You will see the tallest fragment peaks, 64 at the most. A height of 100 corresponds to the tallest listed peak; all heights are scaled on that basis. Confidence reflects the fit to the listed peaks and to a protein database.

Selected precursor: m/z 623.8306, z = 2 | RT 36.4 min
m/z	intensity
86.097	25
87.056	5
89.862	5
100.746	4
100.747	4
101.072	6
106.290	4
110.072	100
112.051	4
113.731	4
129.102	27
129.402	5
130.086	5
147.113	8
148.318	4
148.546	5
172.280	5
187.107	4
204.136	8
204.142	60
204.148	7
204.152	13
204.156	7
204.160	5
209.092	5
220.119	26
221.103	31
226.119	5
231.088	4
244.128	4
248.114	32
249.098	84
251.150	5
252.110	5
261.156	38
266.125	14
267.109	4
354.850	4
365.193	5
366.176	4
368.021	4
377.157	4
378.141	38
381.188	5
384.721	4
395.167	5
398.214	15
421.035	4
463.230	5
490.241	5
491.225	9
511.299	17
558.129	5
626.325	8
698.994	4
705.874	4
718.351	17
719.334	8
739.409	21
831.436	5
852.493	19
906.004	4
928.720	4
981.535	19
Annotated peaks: 86.097 imm(L/I) | 87.056 imm(N) | 101.072 a(1) | 110.072 imm(H) | 129.102 y(1)-18 | 130.086 y(1)-17 | 147.113 y(1) | 244.128 y(2)-17 | 248.114 b(2)-18 | 249.098 b(2)-17 | 251.150 LH internal | 252.110 HN internal | 261.156 y(2) | 266.125 b(2) | 267.109 HE internal | 365.193 LHN internal | 366.176 DLH internal | 377.157 b(3)-18 | 378.141 b(3)-17 | 381.188 y(3)-17 | 395.167 b(3) | 398.214 y(3) | 490.241 b(4)-18 | 491.225 b(4)-17 | 511.299 y(4) | 626.325 y(5) | 718.351 b(6)-18 | 719.334 b(6)-17 | 739.409 y(6) | 831.436 b(7)-18 | 852.493 y(7) | 981.535 y(8)
Possible sequences:
- QHEILDLHNK (secure)
Modified residues: none
Chemical formula: C54H87N17O17
Calculated monoisotopic mass: 1245.6466 Da
Precursor error: +0.1 ppm
Bond coverage: 8 of 9
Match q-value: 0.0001
Order not fixed by the main ion series: Q1-H2

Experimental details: Proteolytic enzyme: trypsin. Instrument of acquisition: Q Exactive.